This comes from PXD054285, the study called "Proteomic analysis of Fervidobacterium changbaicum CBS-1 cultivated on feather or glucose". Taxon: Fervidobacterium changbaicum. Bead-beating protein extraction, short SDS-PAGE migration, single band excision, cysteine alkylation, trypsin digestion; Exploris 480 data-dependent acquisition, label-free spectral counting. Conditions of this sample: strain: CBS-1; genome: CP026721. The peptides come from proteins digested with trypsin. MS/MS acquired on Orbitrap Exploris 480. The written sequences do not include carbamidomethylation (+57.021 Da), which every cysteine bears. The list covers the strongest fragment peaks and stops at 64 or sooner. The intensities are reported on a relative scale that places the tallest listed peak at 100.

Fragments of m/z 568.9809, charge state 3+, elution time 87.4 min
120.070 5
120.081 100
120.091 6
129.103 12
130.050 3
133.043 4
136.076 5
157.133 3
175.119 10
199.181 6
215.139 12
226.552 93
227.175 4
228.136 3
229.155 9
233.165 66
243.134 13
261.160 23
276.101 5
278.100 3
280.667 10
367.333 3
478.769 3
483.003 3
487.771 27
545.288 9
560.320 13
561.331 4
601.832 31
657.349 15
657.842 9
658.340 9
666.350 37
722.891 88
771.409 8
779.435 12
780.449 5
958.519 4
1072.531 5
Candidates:
1) FLLELDSVLDTQRR 99%
Modifications: none | Molecular formula: C75H125N21O24 | Monoisotopic mass: 1703.9206 Da | Error: +0.1 ppm | Share of listed intensity explained: 75% | Backbone bonds with an ion: 8 of 13 | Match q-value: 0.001 | Organism: Fervidobacterium changbaicum | Observed mass: 1703.921 Da | Order taken from the database: S7-D10, T11-R13
Explained peaks:
m/z 120.081: F immonium
m/z 175.119: y(1)
m/z 199.181: int LL-CO
m/z 215.139: int LE-CO
m/z 227.175: int LL
m/z 233.165: a(2)
m/z 243.134: int LE
m/z 261.160: b(2)
m/z 280.667: y(4)++
m/z 478.769: y(8)-H2O++
m/z 487.771: y(8)++
m/z 545.288: y(9)++
m/z 560.320: y(4)
m/z 601.832: y(10)++
m/z 657.349: y(5)-H2O
m/z 657.842: y(11)-NH3++
m/z 658.340: y(11)-NH3++ isotope
m/z 666.350: y(11)++
m/z 722.891: y(12)++
m/z 771.409: y(6)-NH3
m/z 779.435: y(13)++
m/z 1072.531: y(9)-NH3